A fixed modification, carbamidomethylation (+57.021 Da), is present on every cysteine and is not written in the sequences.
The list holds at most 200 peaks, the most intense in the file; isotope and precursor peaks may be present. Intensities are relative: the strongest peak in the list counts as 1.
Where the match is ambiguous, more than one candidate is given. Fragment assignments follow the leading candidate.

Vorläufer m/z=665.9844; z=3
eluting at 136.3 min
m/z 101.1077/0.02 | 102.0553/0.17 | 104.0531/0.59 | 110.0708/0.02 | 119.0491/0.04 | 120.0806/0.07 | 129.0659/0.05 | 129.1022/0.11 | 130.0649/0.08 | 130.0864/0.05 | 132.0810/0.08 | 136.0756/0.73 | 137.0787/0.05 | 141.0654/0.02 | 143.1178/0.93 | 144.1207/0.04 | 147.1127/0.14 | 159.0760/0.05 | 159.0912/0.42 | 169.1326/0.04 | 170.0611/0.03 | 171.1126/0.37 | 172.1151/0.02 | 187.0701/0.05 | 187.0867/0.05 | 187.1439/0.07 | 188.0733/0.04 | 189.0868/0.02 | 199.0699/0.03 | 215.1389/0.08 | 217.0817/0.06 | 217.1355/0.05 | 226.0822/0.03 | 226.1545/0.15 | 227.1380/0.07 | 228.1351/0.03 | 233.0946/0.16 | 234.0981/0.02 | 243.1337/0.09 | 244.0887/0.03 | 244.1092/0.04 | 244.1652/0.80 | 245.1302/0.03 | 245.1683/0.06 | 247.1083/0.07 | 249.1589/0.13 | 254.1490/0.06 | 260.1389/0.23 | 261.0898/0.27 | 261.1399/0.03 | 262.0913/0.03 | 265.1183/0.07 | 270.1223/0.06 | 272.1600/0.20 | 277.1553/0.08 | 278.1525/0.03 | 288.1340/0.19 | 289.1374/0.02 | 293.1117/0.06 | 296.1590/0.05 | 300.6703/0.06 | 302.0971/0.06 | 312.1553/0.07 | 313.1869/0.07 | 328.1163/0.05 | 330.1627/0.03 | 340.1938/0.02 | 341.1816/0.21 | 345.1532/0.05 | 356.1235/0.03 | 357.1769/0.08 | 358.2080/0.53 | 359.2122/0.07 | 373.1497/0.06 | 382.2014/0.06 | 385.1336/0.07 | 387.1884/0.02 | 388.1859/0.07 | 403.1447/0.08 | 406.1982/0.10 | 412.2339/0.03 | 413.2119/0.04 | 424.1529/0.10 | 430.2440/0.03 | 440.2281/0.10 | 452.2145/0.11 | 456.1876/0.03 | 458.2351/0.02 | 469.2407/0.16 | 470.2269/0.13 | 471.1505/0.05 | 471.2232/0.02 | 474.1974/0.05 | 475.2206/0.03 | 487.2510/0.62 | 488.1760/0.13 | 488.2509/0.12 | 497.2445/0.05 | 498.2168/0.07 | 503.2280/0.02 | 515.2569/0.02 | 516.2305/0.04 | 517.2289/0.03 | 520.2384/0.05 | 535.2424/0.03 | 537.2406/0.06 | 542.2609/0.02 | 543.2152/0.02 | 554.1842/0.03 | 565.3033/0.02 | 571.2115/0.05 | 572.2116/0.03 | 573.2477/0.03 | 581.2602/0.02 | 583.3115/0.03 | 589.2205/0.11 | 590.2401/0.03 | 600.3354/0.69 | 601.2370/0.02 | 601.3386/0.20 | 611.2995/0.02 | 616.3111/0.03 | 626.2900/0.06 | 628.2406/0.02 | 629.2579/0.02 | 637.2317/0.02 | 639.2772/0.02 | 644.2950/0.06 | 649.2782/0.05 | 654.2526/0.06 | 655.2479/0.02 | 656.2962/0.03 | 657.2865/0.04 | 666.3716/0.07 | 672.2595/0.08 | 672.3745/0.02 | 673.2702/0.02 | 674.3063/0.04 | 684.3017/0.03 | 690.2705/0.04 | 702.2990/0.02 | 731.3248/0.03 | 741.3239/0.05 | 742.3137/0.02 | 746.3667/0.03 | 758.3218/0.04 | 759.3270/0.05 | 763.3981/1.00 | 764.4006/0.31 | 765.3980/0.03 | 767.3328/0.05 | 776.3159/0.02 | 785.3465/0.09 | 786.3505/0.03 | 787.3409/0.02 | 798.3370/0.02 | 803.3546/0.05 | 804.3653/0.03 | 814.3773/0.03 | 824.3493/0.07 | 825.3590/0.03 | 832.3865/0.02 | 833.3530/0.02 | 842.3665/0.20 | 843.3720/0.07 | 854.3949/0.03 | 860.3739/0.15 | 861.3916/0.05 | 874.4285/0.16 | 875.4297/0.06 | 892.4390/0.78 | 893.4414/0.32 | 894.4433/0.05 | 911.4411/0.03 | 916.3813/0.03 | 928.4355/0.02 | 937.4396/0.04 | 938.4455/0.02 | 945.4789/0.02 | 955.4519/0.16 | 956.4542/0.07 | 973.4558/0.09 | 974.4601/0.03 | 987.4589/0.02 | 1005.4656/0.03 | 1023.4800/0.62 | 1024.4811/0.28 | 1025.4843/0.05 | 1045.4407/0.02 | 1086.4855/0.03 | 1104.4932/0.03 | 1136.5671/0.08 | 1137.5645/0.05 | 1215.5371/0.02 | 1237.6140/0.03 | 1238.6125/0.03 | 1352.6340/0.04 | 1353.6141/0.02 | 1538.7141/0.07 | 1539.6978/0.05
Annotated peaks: 101.1077 [imm. K]; 102.0553 [imm. E]; 104.0531 [imm. M]; 129.1022 [y1-H2O]; 130.0864 [y1-NH3]; 136.0756 [imm. Y]; 137.0787 [imm. Y+i]; 143.1178 [a2]; 144.1207 [a2+i]; 147.1127 [y1]; 159.0760 [internal-GE-CO]; 159.0912 [imm. W]; 171.1126 [b2]; 172.1151 [b2+i]; 187.0701 [internal-GE]; 187.1439 [internal-IT-CO]; 189.0868 [internal-DT-CO]; 199.0699 [internal-DT-H2O]; 215.1389 [internal-IT]; 217.0817 [internal-DT]; 217.1355 [internal-LM-CO]; 226.1545 [y2-H2O]; 227.1380 [y2-NH3]; 233.0946 [internal-ME-CO]; 234.0981 [internal-ME-CO+i]; 243.1337 [internal-LE]; 244.1092 [internal-WG]; 244.1652 [y2]; 245.1302 [internal-LM]; 245.1683 [y2+i]; 249.1589 [internal-YL-CO]; 254.1490 [b3-H2O]; 260.1389 [internal-TW-CO]; 261.0898 [internal-ME]; 261.1399 [internal-TW-CO+i]; 262.0913 [internal-ME+i]; 265.1183 [internal-EY-CO]; 270.1223 [internal-TW-H2O]; 272.1600 [b3]; 277.1553 [internal-YL]; 288.1340 [internal-TW]; 289.1374 [internal-TW+i]; 293.1117 [internal-EY]; 300.6703 [y5²⁺]; 302.0971 [internal-GED]; 312.1553 [internal-DTL-H2O]; 330.1627 [internal-DTL]; 341.1816 [y3-NH3]; 345.1532 [internal-TWG]; 357.1769 [internal-LEN]; 358.2080 [y3]; 359.2122 [y3+i]; 373.1497 [internal-WGE]; 382.2014 [y6²⁺]; 388.1859 [internal-EYL-H2O]; 403.1447 [internal-GEDT]; 406.1982 [internal-EYL]; 424.1529 [internal-MEY]; 430.2440 [a4]; 440.2281 [b4-H2O]; 458.2351 [b4]; 469.2407 [y4-H2O]; 470.2269 [y4-NH3]; 474.1974 [internal-TWGE]; 475.2206 [internal-TLME]; 487.2510 [y4]; 488.1760 [internal-WGED]; 488.2509 [y4+i]; 497.2445 [b5-H2O]; 515.2569 [b5]; 520.2384 [internal-YLEN]; 535.2424 [internal-EYLE]; 537.2406 [internal-LMEY]; 583.3115 [y5-NH3]; 600.3354 [y5]; 601.3386 [y5+i]; 626.2900 [b6-H2O]; 741.3239 [b7-H2O]; 746.3667 [y6-NH3]; 759.3270 [b7]; 763.3981 [y6]; 764.4006 [y6+i]; 765.3980 [y6+2i]; 832.3865 [a8]; 842.3665 [b8-H2O]; 843.3720 [b8-H2O+i]; 860.3739 [b8]; 874.4285 [y7-H2O]; 875.4297 [y7-H2O+i]; 892.4390 [y7]; 893.4414 [y7+i]; 894.4433 [y7+2i]; 955.4519 [b9-H2O]; 956.4542 [b9-H2O+i]; 973.4558 [b9]; 974.4601 [b9+i]; 1005.4656 [y8-H2O]; 1023.4800 [y8]; 1024.4811 [y8+i]; 1025.4843 [y8+2i]; 1086.4855 [b10-H2O]; 1104.4932 [b10]; 1136.5671 [y9]; 1137.5645 [y9+i]; 1215.5371 [b11-H2O]; 1237.6140 [y10]; 1238.6125 [y10+i]; 1352.6340 [y11]; 1538.7141 [y13]
Ranked matches:
#1 GITWGEDTLMEYLENPK [very strong, 99%]
PTMs: none
Formula: C89H134N20O30S
Error: +0.9 ppm
Matched intensity: 82%
Cleavages seen: 15 of 16
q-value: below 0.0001
Source protein: Cytochrome c, somatic (Cycs, P62897)
Taxon: Mus musculus
Measured neutral mass: 1994.931 Da
Residues the ladder does not order: G1-I2

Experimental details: Material from Mus musculus was analysed. The sample: genotype: wild type; material: kidney; extract: integral membrane fraction (carbonate-extracted); time: adult. Peptides were generated by digestion with trypsin.